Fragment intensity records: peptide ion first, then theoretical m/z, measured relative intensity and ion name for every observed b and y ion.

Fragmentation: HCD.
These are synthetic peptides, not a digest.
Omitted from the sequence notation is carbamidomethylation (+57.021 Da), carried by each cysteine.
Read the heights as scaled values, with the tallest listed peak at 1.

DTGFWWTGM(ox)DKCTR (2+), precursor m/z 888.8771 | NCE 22
175.119 (0.07)(y1) 274.103 (0.10)(b3) 276.167 (0.09)(y2) 421.172 (0.31)(b4) 436.197 (0.20)(y3)
564.292 (0.39)(y4) 585.755 (0.24)(y9++) 607.251 (0.38)(b5) 678.795 (0.51)(y10++) 752.329 (0.16)(y11++)
780.840 (0.33)(y12++) 793.330 (0.22)(b6) 831.364 (1.00)(y13++) 883.376 (0.52)(y7) 894.378 (0.17)(b7)
984.424 (0.61)(y8) 1170.503 (0.59)(y9) 1213.462 (0.13)(b10) 1341.557 (0.05)(b11) 1356.582 (0.22)(y10)

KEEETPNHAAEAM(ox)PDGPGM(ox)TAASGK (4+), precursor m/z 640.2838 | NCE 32
147.113 (0.06)(y1) 204.134 (0.13)(y2) 291.166 (0.25)(y3) 341.165 (0.07)(y7++) 362.203 (0.15)(y4)
418.203 (0.50)(y9++) 433.241 (0.14)(y5) 446.713 (0.21)(y10++) 483.220 (0.17)(b8++) 518.738 (0.24)(b9++)
534.288 (0.22)(y6) 552.753 (0.31)(y12++) 554.257 (0.24)(b10++) 617.278 (0.11)(b5) 618.778 (0.65)(b11++)
654.297 (1.00)(b12++) 681.324 (0.08)(y7) 727.814 (0.74)(b13++) 738.345 (0.23)(y8) 835.398 (0.28)(y9)
862.365 (0.13)(b16++) 892.419 (0.31)(y10) 1086.470 (0.10)(y22++) 1104.499 (0.12)(y12)

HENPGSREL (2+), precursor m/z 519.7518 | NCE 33
267.109 (0.61)(b2) 381.152 (0.18)(b3) 658.352 (0.83)(y6) 772.395 (1.00)(y7) 901.437 (0.55)(y8)

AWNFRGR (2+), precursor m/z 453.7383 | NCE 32
175.119 (0.33)(y1) 232.140 (0.35)(y2) 258.124 (1.00)(b2) 268.159 (0.17)(y4++) 325.180 (0.23)(y5++)
372.167 (0.18)(b3) 388.242 (0.07)(y3) 418.220 (0.85)(y6++) 535.310 (0.11)(y4) 649.353 (0.53)(y5)
675.336 (0.10)(b5) 732.358 (0.09)(b6) 835.432 (0.03)(y6)

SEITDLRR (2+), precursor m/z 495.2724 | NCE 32
175.119 (0.79)(y1) 217.082 (0.81)(b2) 280.169 (0.10)(y4++) 330.166 (0.15)(b3) 330.693 (0.14)(y5++)
387.235 (1.00)(y6++) 444.304 (0.29)(y3) 451.756 (0.12)(y7++) 546.241 (0.05)(b5) 559.331 (0.10)(y4)
660.379 (0.24)(y5) 773.463 (0.07)(y6) 815.426 (0.21)(b7)

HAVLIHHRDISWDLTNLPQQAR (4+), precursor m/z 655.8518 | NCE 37
175.119 (0.13)(y1) 209.103 (0.27)(b2) 246.156 (0.03)(y2) 300.167 (0.14)(y5++) 308.172 (0.11)(b3)
374.215 (0.06)(y3) 421.256 (0.13)(b4) 427.239 (0.02)(b11+++) 502.273 (0.11)(y4) 527.608 (0.22)(b13+++)
534.340 (0.08)(b5) 540.297 (0.09)(b9++) 565.302 (0.03)(b14+++) 596.839 (0.04)(b10++) 599.326 (1.00)(y5)
640.355 (0.06)(b11++) 671.399 (0.03)(b6) 712.410 (0.07)(y6) 733.394 (0.03)(b12++) 790.908 (0.38)(b13++)
792.417 (0.07)(b20+++) 826.453 (0.16)(y7) 828.447 (0.03)(y21+++) 847.450 (0.05)(b14++) 927.501 (0.05)(y8)
954.995 (0.05)(b16++)

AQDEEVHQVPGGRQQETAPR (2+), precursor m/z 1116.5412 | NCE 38
175.119 (0.15)(y1) 272.172 (0.29)(y2) 315.130 (0.09)(b3) 343.209 (0.14)(y3) 444.257 (0.61)(y4)
573.215 (0.15)(b5) 672.284 (0.17)(b6) 809.342 (0.46)(b7) 830.437 (0.53)(y15++) 894.959 (0.41)(y16++)
937.401 (0.65)(b8) 959.480 (1.00)(y17++) 1036.469 (0.41)(b9) 1196.613 (0.19)(y11)

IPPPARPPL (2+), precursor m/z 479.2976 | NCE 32
132.102 (0.02)(y1) 211.144 (0.13)(b2) 229.155 (0.01)(y2) 308.197 (0.01)(b3) 325.703 (0.12)(y6++)
326.207 (0.05)(y3) 374.229 (0.49)(y7++) 422.756 (0.36)(y8++) 482.309 (0.01)(y4) 553.346 (0.02)(y5)
650.398 (0.38)(y6) 729.441 (0.02)(b7) 747.451 (1.00)(y7) 844.504 (0.04)(y8)

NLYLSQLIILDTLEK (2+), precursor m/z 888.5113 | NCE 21
147.113 (0.07)(y1) 228.134 (0.46)(b2) 276.155 (0.09)(y2) 389.239 (0.06)(y3) 391.198 (0.96)(b3)
490.287 (0.13)(y4) 504.282 (0.44)(b4) 529.329 (0.05)(y9++) 591.314 (0.17)(b5) 605.314 (0.49)(y5)
718.398 (0.54)(y6) 719.372 (0.22)(b6) 774.948 (0.53)(y13++) 831.482 (0.77)(y7) 831.490 (0.77)(y14++)
832.456 (0.54)(b7) 944.566 (0.76)(y8) 945.540 (0.53)(b8) 1057.650 (0.43)(y9) 1058.625 (0.37)(b9)
1171.708 (0.15)(b10) 1185.709 (0.28)(y10) 1272.741 (1.00)(y11) 1286.735 (0.04)(b11) 1385.825 (0.70)(y12)
1387.783 (0.05)(b12) 1548.888 (0.43)(y13)